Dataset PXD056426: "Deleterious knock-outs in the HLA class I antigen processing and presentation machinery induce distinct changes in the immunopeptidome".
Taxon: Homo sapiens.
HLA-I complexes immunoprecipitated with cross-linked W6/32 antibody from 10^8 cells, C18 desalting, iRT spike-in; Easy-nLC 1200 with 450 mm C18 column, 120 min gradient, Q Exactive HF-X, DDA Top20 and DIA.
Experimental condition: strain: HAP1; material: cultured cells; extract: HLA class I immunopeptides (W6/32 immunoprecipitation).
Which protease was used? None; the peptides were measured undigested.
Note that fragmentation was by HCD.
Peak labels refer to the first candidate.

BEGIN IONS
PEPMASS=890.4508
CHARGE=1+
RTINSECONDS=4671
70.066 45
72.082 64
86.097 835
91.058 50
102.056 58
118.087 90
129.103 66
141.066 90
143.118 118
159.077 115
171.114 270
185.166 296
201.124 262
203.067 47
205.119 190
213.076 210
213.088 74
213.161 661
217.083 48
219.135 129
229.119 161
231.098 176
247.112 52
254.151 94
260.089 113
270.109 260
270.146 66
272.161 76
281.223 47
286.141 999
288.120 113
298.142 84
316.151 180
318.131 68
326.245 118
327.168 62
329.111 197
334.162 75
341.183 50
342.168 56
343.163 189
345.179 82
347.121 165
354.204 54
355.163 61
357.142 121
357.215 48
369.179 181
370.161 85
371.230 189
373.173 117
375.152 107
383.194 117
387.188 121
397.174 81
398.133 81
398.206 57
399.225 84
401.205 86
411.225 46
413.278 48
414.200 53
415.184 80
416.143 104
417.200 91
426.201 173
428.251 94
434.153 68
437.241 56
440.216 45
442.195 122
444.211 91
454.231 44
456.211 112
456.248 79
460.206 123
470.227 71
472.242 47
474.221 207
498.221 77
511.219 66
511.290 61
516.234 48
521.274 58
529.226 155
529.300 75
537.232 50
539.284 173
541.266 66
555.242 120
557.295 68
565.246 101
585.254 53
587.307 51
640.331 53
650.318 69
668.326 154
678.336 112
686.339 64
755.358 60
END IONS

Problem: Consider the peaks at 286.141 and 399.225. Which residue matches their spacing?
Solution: With a residue mass of 113.084, leucine or isoleucine (L/I) matches the gap of 113.084.

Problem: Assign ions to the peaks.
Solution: 118.087: y1; 205.119: y2; 334.162: y3; 171.114: b2; 286.141: b3; 399.225: b4; 456.248: b5; 557.295: b6; 686.339: b7; 316.151: y3-18; 417.200: y4-18; 474.221: y5-18; 587.307: y6-18; 539.284: b6-18; 668.326: b7-18; 755.358: b8-18; 143.118: a2; 371.230: a4; 428.251: a5; 529.300: a6; 254.151: int. LGT-18; 270.109: int. GTE-18; 272.161: int. LGT; 288.120: int. GTE; 318.131: int. TES; 375.152: int. GTES; 387.188: int. DLGT; 401.205: int. LGTE; 72.082: imm(V); 86.097: imm(L/I); 102.056: imm(E)

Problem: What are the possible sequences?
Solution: GLDLGTESV
Est. probability: 0.99
Other candidates: -

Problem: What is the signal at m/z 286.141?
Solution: At m/z 286.141 the ion is b3, which denotes the first 3 residues (GLD), charge 1+.